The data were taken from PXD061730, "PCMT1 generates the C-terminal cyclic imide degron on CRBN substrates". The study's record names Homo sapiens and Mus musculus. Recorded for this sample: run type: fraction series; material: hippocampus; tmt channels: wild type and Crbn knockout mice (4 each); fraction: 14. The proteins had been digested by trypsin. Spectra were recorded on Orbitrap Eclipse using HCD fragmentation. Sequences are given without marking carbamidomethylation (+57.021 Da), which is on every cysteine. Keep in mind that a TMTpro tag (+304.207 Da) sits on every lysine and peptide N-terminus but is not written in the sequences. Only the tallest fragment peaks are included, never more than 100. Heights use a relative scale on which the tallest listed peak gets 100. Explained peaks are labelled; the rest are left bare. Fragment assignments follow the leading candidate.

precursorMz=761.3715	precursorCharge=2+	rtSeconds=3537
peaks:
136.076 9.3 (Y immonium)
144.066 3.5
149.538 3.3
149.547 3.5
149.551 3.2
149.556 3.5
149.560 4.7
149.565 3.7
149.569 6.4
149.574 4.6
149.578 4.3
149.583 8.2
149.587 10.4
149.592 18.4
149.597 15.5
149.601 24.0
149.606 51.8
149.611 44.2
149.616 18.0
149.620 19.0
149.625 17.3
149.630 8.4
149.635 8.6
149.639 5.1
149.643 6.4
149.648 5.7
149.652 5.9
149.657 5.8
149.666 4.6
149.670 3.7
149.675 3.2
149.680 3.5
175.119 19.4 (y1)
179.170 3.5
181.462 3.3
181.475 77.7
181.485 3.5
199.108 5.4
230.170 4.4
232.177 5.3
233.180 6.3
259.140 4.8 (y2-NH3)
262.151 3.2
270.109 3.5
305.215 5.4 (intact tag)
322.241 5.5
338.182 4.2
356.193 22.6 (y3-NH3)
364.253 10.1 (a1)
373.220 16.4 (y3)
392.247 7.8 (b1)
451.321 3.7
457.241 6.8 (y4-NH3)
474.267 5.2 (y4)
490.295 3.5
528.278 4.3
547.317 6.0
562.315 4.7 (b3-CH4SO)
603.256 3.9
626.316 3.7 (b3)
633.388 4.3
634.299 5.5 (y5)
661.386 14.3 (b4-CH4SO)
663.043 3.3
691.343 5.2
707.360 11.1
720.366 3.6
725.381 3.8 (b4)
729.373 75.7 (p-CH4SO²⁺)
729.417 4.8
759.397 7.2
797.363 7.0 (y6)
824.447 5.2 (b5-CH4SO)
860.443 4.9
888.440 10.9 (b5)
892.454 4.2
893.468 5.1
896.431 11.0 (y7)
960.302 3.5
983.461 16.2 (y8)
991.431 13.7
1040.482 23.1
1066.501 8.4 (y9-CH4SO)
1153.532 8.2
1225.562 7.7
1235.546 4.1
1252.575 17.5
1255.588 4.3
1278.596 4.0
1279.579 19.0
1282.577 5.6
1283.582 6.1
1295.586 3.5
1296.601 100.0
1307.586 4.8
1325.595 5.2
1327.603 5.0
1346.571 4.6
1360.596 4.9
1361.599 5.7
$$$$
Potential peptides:
#1 SM[Oxidation]SVYCTPTR [99%]
Elemental formula: C57[13C]7H105N15[15N]2O21S2
Matched intensity: 26%
Cleavages seen: 8 of 9
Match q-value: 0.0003